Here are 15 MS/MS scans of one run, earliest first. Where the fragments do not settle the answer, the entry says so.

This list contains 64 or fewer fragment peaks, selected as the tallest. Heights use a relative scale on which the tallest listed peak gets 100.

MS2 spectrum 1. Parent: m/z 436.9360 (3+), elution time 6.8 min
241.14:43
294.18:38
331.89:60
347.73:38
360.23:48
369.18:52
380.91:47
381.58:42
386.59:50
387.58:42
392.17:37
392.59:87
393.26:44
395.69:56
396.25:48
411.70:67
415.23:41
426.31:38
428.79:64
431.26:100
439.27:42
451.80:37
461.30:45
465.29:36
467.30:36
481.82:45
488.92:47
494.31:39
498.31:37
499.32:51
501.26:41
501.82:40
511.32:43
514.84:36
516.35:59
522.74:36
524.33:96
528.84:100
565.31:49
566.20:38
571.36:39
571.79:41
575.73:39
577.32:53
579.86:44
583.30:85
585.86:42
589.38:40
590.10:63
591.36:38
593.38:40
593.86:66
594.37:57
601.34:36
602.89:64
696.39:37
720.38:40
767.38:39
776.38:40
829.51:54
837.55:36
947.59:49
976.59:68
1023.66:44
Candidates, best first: {"KVKEKLKTTFS": "90%"}
Mods: none
Molecular formula: C60H105N15O17
Explained intensity: 17%
Bonds covered: 3 of 10
Taxon: Mus musculus
Order not fixed by the main ion series: K1-K5, K7-T9, F10-S11
Ions assigned: 431.26 -> parent-NH3³⁺ | 467.30 -> b4-H2O | 528.84 -> b9²⁺ | 565.31 -> y5-H2O | 583.30 -> y5 | 593.38 -> b10-H2O²⁺ | 593.86 -> b10-NH3²⁺ | 696.39 -> y6 | 837.55 -> b7-NH3

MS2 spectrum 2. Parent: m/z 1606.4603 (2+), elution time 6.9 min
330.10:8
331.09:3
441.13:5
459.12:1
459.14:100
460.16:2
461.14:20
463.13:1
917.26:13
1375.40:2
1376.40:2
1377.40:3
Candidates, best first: not identified

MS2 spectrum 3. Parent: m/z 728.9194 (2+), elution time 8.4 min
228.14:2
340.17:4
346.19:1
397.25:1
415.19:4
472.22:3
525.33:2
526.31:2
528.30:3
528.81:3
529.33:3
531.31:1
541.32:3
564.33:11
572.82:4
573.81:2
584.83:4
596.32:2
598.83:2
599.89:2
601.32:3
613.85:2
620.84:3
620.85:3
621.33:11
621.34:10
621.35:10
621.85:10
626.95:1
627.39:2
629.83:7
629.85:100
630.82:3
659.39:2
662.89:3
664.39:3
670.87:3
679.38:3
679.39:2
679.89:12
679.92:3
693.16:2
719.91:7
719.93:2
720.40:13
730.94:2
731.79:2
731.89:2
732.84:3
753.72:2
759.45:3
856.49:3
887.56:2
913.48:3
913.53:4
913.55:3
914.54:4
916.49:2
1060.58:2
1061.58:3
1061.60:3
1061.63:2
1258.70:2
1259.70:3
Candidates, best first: {"VVPTFGKKKGPNAN": "99%"}
Mods: none
Molecular formula: C66H109N19O18
Explained intensity: 54%
Bonds covered: 8 of 13
Taxon: Mus musculus
Order not fixed by the main ion series: P3-T4, P11-A13
Ions assigned: 340.17 -> internal GPNA | 397.25 -> b4 | 415.19 -> y4 | 472.22 -> y5 | 526.31 -> b5-H2O | 620.84 -> y12-H2O²⁺ | 621.33 -> y12-NH3²⁺ | 629.85 -> y12²⁺ | 659.39 -> internal PTFGKK | 662.89 -> b13²⁺ | 670.87 -> y13-NH3²⁺ | 679.38 -> y13²⁺ | 719.91 -> parent-H2O²⁺ | 720.40 -> parent-NH3²⁺ | 856.49 -> y8 | 913.53 -> y9 | 914.54 -> y9 iso1 | 1060.58 -> y10 | 1258.70 -> y12 | 1259.70 -> y12 iso1

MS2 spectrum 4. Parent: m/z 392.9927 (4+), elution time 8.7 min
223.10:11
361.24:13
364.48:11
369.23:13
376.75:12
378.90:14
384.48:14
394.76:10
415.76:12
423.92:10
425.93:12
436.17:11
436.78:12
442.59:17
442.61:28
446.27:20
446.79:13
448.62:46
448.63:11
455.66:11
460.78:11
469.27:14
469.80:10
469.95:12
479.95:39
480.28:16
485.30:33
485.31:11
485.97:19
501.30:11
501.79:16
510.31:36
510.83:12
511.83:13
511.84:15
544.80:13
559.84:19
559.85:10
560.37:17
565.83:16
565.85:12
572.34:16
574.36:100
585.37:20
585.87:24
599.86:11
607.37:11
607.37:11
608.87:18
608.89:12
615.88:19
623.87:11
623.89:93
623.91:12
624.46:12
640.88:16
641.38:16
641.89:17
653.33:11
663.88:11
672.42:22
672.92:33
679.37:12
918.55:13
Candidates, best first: {"PQPVKGRVVRASFK": "90%"}
Mods: none
Molecular formula: C71H121N23O17
Explained intensity: 35%
Bonds covered: 5 of 13
Taxon: Mus musculus
Order not fixed by the main ion series: P1-Q2, G6-S12, F13-K14
Ions assigned: 425.93 -> b12³⁺ | 448.62 -> y12³⁺ | 501.30 -> y9-H2O²⁺ | 501.79 -> y9-NH3²⁺ | 510.31 -> y9²⁺ | 565.85 -> y10-NH3²⁺ | 574.36 -> y10²⁺ | 585.87 -> b11-H2O²⁺ | 623.89 -> y11²⁺ | 672.42 -> y12²⁺ | 672.92 -> y12²⁺ iso1

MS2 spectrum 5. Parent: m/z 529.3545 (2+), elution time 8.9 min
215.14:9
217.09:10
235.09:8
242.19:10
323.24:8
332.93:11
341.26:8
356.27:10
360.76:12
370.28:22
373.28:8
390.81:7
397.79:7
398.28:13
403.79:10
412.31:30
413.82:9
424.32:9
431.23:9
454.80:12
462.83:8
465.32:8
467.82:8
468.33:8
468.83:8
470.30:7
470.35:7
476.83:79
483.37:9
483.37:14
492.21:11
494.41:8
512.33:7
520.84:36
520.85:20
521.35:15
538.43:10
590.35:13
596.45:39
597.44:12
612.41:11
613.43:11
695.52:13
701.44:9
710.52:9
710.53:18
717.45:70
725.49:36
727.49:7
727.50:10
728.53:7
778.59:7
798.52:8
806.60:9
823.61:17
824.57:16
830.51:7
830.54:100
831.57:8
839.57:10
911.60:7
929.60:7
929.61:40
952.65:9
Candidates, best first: not identified
Seems to contain ions of: KVIKKILES (2+), giving 235.09 -> y2 | 597.44 -> b5 | 710.53 -> b6 | 717.45 -> y6 | 823.61 -> b7 | 830.54 -> y7 | 929.60 -> y8 | 952.65 -> b8

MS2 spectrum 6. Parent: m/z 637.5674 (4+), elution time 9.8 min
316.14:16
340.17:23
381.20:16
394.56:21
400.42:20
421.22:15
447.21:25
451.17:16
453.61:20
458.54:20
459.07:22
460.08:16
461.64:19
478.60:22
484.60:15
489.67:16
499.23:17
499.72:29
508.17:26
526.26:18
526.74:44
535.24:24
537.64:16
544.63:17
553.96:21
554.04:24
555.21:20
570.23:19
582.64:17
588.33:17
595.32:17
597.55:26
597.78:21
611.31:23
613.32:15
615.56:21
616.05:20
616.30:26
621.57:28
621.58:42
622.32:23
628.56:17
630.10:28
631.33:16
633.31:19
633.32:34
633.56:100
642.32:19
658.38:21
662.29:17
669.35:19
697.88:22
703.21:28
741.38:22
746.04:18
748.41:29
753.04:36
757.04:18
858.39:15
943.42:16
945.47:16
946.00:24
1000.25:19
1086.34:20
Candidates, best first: {"KYNAEKPKNAIHTYTQAGSHM(ox)AA": "60%", "another sequence or form": "40%"}
Ions assigned: 526.74 -> y10²⁺ | 621.57 -> parent-CH4SO⁴⁺ | 633.31 -> parent-NH3⁴⁺ | 697.88 -> b12²⁺ | 748.41 -> b13²⁺

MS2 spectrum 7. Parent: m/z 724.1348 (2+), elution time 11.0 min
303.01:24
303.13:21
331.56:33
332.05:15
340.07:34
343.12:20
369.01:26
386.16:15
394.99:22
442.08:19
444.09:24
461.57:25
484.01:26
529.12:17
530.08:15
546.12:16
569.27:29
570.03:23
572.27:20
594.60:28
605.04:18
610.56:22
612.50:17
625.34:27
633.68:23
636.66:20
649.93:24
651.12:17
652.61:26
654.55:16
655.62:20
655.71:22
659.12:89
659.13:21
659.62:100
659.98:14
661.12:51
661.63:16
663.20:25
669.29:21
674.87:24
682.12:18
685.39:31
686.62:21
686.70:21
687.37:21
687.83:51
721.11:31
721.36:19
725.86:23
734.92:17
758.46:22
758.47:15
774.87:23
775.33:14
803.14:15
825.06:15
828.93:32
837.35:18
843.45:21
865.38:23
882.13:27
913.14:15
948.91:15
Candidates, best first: unknown

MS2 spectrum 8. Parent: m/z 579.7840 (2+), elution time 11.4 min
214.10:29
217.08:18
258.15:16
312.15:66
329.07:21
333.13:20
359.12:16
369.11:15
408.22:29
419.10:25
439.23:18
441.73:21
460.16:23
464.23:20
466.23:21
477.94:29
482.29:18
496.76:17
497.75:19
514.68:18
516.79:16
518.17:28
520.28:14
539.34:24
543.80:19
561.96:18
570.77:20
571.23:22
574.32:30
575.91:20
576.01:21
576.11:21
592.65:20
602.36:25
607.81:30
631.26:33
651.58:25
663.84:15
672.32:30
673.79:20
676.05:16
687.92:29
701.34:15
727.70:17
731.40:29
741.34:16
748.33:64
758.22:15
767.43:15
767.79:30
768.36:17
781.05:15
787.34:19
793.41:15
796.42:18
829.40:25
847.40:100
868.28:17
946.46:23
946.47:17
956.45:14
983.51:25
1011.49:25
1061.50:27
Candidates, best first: {"PDVVVKEDEE": "98%"}
Mods: none
Molecular formula: C49H79N11O21
Explained intensity: 28%
Bonds covered: 7 of 9
Taxon: Mus musculus
Order not fixed by the main ion series: V5-E7
Ions assigned: 312.15 -> b3 | 441.73 -> b8²⁺ | 631.26 -> y5-H2O | 748.33 -> y6 | 767.43 -> b7 | 829.40 -> y7-H2O | 847.40 -> y7 | 946.47 -> y8 | 983.51 -> a9 | 1011.49 -> b9 | 1061.50 -> y9

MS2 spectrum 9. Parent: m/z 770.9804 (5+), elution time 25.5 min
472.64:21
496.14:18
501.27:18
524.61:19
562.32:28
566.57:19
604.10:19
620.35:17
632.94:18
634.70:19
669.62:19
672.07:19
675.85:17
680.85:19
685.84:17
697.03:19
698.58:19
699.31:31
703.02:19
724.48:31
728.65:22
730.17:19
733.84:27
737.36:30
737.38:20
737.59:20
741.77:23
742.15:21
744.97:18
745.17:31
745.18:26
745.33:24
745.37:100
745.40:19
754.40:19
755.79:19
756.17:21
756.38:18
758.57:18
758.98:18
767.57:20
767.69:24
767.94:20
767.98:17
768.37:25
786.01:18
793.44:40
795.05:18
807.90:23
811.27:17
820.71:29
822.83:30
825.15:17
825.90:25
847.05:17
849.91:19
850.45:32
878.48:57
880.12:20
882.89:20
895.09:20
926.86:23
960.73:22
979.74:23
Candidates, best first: unassigned

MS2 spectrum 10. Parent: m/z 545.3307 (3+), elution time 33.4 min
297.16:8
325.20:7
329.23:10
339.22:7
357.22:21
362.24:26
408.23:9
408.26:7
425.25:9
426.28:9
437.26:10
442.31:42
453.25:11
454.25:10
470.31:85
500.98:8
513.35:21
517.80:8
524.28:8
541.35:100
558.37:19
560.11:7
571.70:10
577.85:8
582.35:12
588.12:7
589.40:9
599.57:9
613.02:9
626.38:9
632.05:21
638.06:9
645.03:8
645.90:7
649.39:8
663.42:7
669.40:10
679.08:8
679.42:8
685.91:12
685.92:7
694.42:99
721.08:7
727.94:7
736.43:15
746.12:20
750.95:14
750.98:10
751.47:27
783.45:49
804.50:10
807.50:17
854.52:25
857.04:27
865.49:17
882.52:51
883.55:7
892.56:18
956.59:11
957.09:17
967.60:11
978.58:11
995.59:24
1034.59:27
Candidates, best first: none found

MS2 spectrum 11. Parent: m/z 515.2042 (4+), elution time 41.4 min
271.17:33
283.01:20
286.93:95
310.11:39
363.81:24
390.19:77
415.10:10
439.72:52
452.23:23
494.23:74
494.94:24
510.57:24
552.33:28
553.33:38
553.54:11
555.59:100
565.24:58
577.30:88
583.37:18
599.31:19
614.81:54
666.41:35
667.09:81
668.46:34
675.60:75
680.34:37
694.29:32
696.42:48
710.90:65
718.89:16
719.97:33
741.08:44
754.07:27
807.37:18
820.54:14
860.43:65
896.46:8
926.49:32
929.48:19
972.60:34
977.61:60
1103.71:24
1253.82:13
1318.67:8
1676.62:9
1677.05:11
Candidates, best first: no confident match

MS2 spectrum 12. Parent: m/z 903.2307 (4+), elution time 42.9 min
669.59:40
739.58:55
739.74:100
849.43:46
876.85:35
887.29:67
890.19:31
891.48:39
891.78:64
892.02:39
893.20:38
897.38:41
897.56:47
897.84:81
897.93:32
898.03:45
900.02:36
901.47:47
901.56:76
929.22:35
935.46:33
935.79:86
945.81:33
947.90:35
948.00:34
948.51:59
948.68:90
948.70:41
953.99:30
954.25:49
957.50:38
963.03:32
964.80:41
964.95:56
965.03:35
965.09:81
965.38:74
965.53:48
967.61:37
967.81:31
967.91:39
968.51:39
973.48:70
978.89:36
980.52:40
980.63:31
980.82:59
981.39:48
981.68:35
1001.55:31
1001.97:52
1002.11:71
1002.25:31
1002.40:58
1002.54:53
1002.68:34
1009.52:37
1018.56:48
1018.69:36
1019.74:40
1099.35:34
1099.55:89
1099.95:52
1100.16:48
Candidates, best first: not identified

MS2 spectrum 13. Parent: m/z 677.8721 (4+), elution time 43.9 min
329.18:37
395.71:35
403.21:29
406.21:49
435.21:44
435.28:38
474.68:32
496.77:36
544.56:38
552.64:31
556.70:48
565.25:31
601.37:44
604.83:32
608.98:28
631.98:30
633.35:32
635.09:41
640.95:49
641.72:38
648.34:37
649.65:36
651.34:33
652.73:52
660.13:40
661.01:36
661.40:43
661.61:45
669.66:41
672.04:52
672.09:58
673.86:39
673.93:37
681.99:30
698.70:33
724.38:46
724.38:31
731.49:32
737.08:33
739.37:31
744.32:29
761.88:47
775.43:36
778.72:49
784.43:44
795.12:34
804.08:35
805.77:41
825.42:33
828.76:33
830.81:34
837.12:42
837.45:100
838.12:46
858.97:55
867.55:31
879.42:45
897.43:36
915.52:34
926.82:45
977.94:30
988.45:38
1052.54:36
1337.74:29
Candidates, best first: {"AKEGDHLQISKEWFTAHIIPFLK": "90%"}
Mods: none
Molecular formula: C128H194N32O33
Explained intensity: 18%
Bonds covered: 7 of 22
Taxon: Mus musculus
Order not fixed by the main ion series: A1-K2, G4-Q8, S10-K11, E12-W13, F14-A16, H17-K23
Ions assigned: 329.18 -> b3 | 403.21 -> b11³⁺ | 496.77 -> b9²⁺ | 761.88 -> b13²⁺ | 837.12 -> y21³⁺ | 837.45 -> y21³⁺ iso1 | 858.97 -> y14²⁺ | 867.55 -> y7 | 879.42 -> b8 | 915.52 -> y15²⁺

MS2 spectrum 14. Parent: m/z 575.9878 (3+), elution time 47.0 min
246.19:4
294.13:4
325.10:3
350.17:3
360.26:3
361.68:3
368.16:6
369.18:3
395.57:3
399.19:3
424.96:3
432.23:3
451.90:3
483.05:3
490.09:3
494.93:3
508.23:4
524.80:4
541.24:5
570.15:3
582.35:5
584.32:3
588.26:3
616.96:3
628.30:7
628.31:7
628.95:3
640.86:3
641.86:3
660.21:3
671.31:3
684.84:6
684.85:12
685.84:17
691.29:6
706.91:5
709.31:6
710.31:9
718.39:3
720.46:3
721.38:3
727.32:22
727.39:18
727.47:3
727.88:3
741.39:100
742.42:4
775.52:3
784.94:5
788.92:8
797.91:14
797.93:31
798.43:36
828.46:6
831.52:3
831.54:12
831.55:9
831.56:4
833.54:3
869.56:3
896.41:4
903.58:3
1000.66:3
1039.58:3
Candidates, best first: {"AGWTHSSPAGFRLLLL": "90%"}
Mods: none
Molecular formula: C81H124N22O20
Explained intensity: 49%
Bonds covered: 6 of 15
Taxon: Mus musculus
Order not fixed by the main ion series: A1-S7, P8-A9, G10-R12
Ions assigned: 541.24 -> b11-H2O²⁺ | 628.30 -> b12²⁺ | 684.85 -> b13²⁺ | 709.31 -> b7-H2O | 727.32 -> b7 | 741.39 -> b14²⁺ | 788.92 -> b15-H2O²⁺ | 797.93 -> b15²⁺ | 798.43 -> b15²⁺ iso1 | 831.55 -> y7

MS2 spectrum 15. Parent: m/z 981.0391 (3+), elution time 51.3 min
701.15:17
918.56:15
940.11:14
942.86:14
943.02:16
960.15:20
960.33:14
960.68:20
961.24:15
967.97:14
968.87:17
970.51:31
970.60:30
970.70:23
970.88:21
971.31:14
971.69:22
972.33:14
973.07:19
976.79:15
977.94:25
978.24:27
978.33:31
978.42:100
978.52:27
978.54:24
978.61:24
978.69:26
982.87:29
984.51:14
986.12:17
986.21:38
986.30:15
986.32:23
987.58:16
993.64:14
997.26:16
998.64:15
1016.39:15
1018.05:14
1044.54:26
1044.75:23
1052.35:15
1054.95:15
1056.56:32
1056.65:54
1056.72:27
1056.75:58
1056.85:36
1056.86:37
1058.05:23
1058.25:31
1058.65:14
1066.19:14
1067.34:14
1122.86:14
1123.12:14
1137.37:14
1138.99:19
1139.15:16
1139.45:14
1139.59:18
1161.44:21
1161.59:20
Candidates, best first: unknown

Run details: Organism of origin: Mus musculus. Sample details: material: liver; extract: endogenous peptide extract. No protease was added before measurement. The instrument was timsTOF HT.